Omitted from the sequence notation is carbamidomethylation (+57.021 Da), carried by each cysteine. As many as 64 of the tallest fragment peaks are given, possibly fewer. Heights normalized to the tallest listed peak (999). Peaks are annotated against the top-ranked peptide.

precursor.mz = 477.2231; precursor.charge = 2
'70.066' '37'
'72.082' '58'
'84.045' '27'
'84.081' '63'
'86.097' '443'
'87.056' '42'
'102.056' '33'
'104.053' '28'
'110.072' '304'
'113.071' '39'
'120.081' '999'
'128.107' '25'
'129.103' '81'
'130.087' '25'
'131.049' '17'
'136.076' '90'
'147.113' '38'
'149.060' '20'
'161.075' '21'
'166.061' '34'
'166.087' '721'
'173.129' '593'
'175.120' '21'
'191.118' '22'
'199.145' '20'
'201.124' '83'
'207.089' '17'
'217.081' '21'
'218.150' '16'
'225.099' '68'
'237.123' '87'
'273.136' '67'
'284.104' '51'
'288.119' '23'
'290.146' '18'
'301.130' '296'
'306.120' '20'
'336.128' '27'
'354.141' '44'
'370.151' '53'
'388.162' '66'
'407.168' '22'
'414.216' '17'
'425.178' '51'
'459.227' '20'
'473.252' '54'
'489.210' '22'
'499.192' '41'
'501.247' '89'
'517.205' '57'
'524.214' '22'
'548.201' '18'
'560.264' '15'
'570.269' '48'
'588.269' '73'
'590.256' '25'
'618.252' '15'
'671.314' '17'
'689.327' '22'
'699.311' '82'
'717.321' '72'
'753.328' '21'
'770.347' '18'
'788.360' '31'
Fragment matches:
120.081	imm. F
166.087	y1
173.129	a2
86.097	imm. L/I
110.072	imm. H
301.130	internal-YH
136.076	imm. Y
501.247	b4
237.123	y2
201.124	b2
699.311	b6-H2O
717.321	b6
225.099	internal-HS
273.136	internal-YH-CO
388.162	internal-YHS
517.205	internal-YHSE
473.252	a4
370.151	internal-YHS-H2O
425.178	internal-HSEA
570.269	b5-H2O
354.141	internal-HSE
102.056	imm. E
788.360	b7
336.128	internal-HSE-H2O
84.045	imm. E-H2O
590.256	y5
288.119	internal-SEA
689.327	a6
753.328	y6
217.081	internal-SE
770.347	b7-H2O
207.089	internal-HS-H2O
414.216	internal-LYH
Rank 1: SLYHSEAF
Probability correct: 99%
Error: +2.7 ppm
Explained intensity: 83%
Specificity: one end was not made by the enzyme

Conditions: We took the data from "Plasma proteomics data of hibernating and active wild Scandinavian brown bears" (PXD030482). The sample material stems from Ursus arctos arctos. Plasma proteomics of wild subadult Scandinavian brown bears sampled during hibernation (winter) and in the active state (summer). Paired winter and summer samples from the same bears allow identification of proteins linked to hibernation physiology. Experimental condition: material: blood plasma (EDTA); extract: 50K MWCO filter permeate. enzyme=trypsin. Instrument and fragmentation method: Q Exactive HF, HCD.